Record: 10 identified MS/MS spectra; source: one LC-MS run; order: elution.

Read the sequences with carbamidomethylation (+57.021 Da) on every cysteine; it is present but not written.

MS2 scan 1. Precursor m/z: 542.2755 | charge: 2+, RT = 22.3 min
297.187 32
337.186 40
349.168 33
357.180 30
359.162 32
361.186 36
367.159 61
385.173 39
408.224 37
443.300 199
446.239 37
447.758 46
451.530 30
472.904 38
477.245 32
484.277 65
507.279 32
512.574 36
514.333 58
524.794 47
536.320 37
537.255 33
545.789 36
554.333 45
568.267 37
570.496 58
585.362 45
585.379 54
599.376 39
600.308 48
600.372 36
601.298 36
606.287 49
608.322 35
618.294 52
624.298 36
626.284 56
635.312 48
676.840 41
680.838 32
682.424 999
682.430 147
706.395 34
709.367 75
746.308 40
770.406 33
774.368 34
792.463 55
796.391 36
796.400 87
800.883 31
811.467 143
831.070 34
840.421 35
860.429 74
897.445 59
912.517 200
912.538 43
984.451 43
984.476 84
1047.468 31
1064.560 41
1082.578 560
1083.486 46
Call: VSTSTGAFASR - high, 90%
Annotation:
m/z 608.322: y6
m/z 709.367: y7
m/z 796.391: y8
m/z 897.445: y9
m/z 984.476: y10
m/z 357.180: b4-H2O

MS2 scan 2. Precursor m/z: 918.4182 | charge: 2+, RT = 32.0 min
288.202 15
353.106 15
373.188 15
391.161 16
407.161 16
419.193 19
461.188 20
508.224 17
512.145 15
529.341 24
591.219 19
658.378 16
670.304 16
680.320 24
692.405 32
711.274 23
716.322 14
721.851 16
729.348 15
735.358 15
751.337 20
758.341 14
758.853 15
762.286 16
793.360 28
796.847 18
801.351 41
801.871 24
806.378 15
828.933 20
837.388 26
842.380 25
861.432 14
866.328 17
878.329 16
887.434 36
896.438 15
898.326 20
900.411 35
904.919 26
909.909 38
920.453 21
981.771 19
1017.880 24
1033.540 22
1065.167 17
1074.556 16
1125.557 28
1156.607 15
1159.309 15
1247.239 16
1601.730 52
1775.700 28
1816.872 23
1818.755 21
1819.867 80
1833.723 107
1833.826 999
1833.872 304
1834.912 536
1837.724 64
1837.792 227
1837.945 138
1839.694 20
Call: YATTNCSGSDSYIQIR - high, 90%
Annotation:
m/z 288.202: y2
m/z 529.341: y4
m/z 692.405: y5
m/z 1125.557: y10
m/z 1601.730: y14
m/z 801.351: y14^2+
m/z 711.274: b6
m/z 419.193: b4-H2O
m/z 909.909: parent-NH3^2+

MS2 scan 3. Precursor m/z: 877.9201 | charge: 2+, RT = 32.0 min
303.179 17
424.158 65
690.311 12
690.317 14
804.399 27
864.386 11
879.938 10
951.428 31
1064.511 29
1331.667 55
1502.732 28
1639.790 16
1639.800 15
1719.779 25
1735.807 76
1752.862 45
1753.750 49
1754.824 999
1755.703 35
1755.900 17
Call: DHGNPGLISGFNQDQR - high, 90%
Annotation:
m/z 303.179: y2
m/z 951.428: y8
m/z 1064.511: y9
m/z 1331.667: y12
m/z 1502.732: y14
m/z 1639.790: y15
m/z 424.158: b4
m/z 804.399: b8
m/z 1754.824: parent

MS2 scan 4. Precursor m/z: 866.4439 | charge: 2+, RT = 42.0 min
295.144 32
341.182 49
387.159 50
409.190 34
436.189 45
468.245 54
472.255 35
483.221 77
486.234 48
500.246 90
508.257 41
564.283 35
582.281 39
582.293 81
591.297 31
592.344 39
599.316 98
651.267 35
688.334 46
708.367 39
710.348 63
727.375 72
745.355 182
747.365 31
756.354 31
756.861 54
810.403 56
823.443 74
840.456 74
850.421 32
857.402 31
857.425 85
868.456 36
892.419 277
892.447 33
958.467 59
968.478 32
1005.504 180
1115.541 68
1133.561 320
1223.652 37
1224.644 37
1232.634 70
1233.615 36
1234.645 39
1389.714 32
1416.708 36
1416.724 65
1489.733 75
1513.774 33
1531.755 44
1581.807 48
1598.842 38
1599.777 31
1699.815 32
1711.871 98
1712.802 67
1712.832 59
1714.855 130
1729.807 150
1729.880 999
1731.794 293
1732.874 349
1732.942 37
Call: ISNNAVQIFGGYGYTK - very high, 99%
Annotation:
m/z 468.245: y4
m/z 688.334: y6
m/z 745.355: y7
m/z 892.419: y8
m/z 1005.504: y9
m/z 1133.561: y10
m/z 1232.634: y11
m/z 1531.755: y14
m/z 500.246: b5
m/z 599.316: b6
m/z 727.375: b7
m/z 840.456: b8
m/z 1115.541: y10-H2O
m/z 483.221: b5-NH3
m/z 582.293: b6-NH3
m/z 710.348: b7-NH3
m/z 472.255: a5
m/z 857.425: parent-H2O^2+

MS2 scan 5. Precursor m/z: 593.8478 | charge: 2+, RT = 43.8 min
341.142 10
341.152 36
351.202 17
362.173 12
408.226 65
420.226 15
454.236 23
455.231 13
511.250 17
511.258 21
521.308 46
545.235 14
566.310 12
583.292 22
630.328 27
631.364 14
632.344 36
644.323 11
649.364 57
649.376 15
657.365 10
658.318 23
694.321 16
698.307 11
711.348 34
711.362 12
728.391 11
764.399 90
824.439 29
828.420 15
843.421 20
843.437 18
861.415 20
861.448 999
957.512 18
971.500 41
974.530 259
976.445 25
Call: VIIPDQIGFGK - very high, 99%
Annotation:
m/z 351.202: y3
m/z 408.226: y4
m/z 521.308: y5
m/z 649.364: y6
m/z 764.399: y7
m/z 861.448: y8
m/z 974.530: y9
m/z 632.344: y6-NH3
m/z 843.437: y8-H2O
m/z 957.512: y9-NH3
m/z 511.250: internal PDQIG
m/z 658.318: internal PDQIGF

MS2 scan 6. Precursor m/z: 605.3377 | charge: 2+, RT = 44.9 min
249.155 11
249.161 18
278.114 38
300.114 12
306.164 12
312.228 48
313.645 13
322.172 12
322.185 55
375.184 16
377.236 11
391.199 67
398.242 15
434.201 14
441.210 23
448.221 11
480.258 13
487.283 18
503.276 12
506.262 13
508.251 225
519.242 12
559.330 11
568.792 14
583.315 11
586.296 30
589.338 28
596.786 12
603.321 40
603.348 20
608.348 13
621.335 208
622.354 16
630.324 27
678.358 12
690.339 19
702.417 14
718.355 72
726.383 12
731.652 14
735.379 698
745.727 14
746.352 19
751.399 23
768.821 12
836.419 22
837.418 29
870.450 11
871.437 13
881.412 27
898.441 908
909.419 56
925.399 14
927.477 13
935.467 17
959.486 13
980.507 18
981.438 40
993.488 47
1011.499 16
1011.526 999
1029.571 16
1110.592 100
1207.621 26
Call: VVLYNLGEFR - very high, 99%
Annotation:
m/z 322.185: y2
m/z 508.251: y4
m/z 621.335: y5
m/z 735.379: y6
m/z 898.441: y7
m/z 1011.526: y8
m/z 506.262: y8^2+
m/z 1110.592: y9
m/z 312.228: b3
m/z 589.338: b5
m/z 702.417: b6
m/z 434.201: y3-NH3
m/z 603.321: y5-H2O
m/z 718.355: y6-NH3
m/z 881.412: y7-NH3
m/z 441.210: y7-NH3^2+
m/z 278.114: internal YN
m/z 391.199: internal LYN
m/z 448.221: internal YNLG

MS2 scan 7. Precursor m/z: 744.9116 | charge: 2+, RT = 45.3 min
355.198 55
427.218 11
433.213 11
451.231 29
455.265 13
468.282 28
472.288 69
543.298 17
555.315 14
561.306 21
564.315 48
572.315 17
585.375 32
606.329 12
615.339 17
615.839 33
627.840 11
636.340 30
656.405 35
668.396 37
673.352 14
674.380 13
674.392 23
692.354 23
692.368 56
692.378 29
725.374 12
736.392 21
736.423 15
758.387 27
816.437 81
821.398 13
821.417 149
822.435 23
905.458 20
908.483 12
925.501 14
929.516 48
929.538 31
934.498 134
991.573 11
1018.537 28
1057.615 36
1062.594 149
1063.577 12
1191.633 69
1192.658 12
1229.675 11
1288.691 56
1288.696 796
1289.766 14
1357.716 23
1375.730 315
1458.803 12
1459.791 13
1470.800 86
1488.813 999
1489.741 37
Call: ISPEKLEQLFER - very high, 99%
Annotation:
m/z 451.231: y3
m/z 564.315: y4
m/z 692.368: y5
m/z 821.417: y6
m/z 934.498: y7
m/z 1062.594: y8
m/z 1191.633: y9
m/z 1288.691: y10
m/z 1375.730: y11
m/z 427.218: b4
m/z 555.315: b5
m/z 668.396: b6
m/z 925.501: b8
m/z 433.213: y3-H2O
m/z 636.340: y10-NH3^2+
m/z 1357.716: y11-H2O
m/z 908.483: b8-NH3
m/z 736.392: parent-NH3^2+
m/z 1488.813: parent
m/z 355.198: internal PEK
m/z 468.282: internal PEKL

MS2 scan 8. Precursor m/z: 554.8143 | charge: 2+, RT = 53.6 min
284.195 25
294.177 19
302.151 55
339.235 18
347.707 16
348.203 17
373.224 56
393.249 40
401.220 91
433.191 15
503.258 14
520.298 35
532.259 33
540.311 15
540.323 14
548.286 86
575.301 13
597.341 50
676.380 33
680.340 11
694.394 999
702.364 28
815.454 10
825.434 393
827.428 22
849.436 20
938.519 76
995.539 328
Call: IGIMPGFVFK - very high, 99%
Annotation:
m/z 294.177: y2
m/z 393.249: y3
m/z 540.323: y4
m/z 597.341: y5
m/z 694.394: y6
m/z 347.707: y6^2+
m/z 825.434: y7
m/z 938.519: y8
m/z 995.539: y9
m/z 284.195: b3
m/z 815.454: b8
m/z 302.151: internal GIM
m/z 401.220: internal PGFV
m/z 433.191: internal MPGF
m/z 548.286: internal PGFVF

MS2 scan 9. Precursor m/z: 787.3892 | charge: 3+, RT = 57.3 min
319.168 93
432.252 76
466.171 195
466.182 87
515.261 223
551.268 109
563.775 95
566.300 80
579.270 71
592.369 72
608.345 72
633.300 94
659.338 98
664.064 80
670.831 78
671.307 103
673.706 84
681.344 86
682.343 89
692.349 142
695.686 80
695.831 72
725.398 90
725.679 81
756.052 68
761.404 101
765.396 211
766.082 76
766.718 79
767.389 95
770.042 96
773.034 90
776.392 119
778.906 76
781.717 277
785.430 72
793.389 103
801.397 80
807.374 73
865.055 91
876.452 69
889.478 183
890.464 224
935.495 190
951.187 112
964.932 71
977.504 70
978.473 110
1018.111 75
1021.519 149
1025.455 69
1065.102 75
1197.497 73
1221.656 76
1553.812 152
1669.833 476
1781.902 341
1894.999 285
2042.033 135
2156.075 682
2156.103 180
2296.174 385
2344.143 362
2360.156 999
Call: GFNM[+15.9949]IIDGELDHLPEAAFNLK - high, 90%
Annotation:
m/z 889.478: y8
m/z 1553.812: y14
m/z 1781.902: y16
m/z 1894.999: y17
m/z 2042.033: y18
m/z 1021.519: y18^2+
m/z 2156.075: y19
m/z 466.171: b4
m/z 579.270: b5
m/z 692.349: b6
m/z 807.374: b7
m/z 515.261: b5-CH4SO
m/z 551.268: a5
m/z 781.717: parent-NH3^3+
m/z 2360.156: parent

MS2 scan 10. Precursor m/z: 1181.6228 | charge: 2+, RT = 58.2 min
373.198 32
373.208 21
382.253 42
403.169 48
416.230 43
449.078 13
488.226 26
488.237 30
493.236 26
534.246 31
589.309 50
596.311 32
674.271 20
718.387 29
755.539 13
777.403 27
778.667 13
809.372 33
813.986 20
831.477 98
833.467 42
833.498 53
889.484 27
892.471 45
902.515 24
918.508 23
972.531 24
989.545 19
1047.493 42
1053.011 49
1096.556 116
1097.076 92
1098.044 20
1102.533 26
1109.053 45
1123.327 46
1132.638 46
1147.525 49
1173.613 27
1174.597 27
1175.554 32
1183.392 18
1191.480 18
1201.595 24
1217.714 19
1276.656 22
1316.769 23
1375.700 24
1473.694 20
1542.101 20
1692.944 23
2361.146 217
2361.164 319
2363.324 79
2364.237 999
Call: AVPLAEHLASILTPEFANDPEK - high, 90%
Annotation:
m/z 373.208: y3
m/z 488.237: y4
m/z 1147.525: y10
m/z 1096.556: y20^2+
m/z 718.387: b7
m/z 831.477: b8
m/z 902.515: b9
m/z 989.545: b10
m/z 1316.769: b13

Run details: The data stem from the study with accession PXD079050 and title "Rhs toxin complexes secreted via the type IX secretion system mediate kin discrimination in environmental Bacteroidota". Source organism: Chryseobacterium nematophagum. Sample conditions: material: culture supernatant (secreted proteins); time: overnight culture; extract: TCA precipitation. Digest: trypsin. Instrument: timsTOF HT.